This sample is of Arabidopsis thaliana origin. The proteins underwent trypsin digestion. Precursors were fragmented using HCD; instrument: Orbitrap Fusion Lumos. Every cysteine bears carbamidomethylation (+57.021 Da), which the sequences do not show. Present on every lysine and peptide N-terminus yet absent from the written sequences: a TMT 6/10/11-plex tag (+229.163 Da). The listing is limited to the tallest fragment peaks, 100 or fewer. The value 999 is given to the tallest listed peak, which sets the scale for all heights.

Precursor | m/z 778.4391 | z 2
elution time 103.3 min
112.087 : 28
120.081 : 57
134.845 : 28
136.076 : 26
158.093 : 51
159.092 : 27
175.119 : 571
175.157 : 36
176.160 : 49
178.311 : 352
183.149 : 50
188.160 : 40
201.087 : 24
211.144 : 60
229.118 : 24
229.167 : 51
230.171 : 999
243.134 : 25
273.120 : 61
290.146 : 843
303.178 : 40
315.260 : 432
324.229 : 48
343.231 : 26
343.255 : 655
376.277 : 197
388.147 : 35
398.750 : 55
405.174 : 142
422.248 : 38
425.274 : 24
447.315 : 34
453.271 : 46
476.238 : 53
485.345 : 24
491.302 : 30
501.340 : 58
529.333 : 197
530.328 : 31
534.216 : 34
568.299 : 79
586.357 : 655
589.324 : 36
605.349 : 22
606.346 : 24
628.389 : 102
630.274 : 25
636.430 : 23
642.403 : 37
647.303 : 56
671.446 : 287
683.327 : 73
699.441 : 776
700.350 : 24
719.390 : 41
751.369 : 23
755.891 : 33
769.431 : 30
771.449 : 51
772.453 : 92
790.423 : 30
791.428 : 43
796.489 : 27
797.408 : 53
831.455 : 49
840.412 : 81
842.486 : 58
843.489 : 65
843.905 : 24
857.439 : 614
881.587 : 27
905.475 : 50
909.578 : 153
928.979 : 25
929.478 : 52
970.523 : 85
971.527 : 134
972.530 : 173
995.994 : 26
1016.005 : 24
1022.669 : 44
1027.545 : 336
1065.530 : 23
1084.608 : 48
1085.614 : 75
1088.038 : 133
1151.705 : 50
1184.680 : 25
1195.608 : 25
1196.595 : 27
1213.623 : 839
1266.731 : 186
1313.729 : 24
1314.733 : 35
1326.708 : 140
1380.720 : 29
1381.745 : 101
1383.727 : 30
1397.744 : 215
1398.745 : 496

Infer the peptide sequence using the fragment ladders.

Charge 2+ and m/z 778.4391 put the neutral mass of the precursor at 1554.864 Da.

y ladder as read from the C-terminus, with water plus a proton (19.018) as the base:
y1 175.119: +156.101 = R
y2 290.146: +115.027 = D
y3 405.174: +115.028 = D
y4 534.216: +129.042 = E
y5 647.303: +113.087 = L/I
y7 857.439: +210.136 = a gap consistent with L/I + P
y8 970.523: +113.084 = L/I
y9 1027.545: +57.022 = G
y10 1213.623: +186.078 = W
Between the last y ion and the whole peptide (MH+): 342.25 = L/I with the terminal +229.16

b ions, from the N-terminus, starting at a proton (1.007):
b1 343.255: +342.248 = L/I with the terminal +229.16
b2 529.333: +186.078 = W
b3 586.357: +57.024 = G
b4 699.441: +113.084 = L/I
b5 796.489: +97.048 = P
b6 909.578: +113.089 = L/I
b7 1022.669: +113.091 = L/I
b8 1151.705: +129.036 = E
b9 1266.731: +115.026 = D
From the last b ion to the whole peptide (MH+ - H2O): 271.13 = a gap consistent with D + R

The sequence assigned to this spectrum is IWGIPLLEDDR, and its computed mass is 1554.861 Da. Note that the steps do not separate L from I.

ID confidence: confident
Matched peaks:
ion	m/z
y1	175.12
y2	290.15
y3	405.17
y4	534.22
y5	647.30
y7	857.44
y8	970.52
y9	1027.55
y10	1213.62
b1	343.26
b2	529.33
b3	586.36
b4	699.44
b5	796.49
b6	909.58
b7	1022.67
b8	1151.71
b9	1266.73
y1-NH3	158.09
y2-NH3	273.12
y3-NH3	388.15
y5-NH3	630.27
y7-NH3	840.41
y10-H2O	1195.61
y10-NH3	1196.60
a1	315.26
a2	501.34
a4	671.45
a6	881.59
p-H2O 2+	769.43
int. IP-CO	183.15
int. IP	211.14
int. LE	243.13
int. IPL	324.23
int. PLLE	453.27
int. PLLED	568.30
int. PLLEDD	683.33
imm. R-NH3	112.09
imm. W	159.09
whole tag	230.17
Probably mixed in: LGELEAELVEINANNDK/3 at m/z 777.10, with y1 376.28, y2 491.30, y3 605.35, b4 642.40, y4 719.39, b5 771.45, y5 790.42, b6 842.49, b7 971.53, b8 1084.61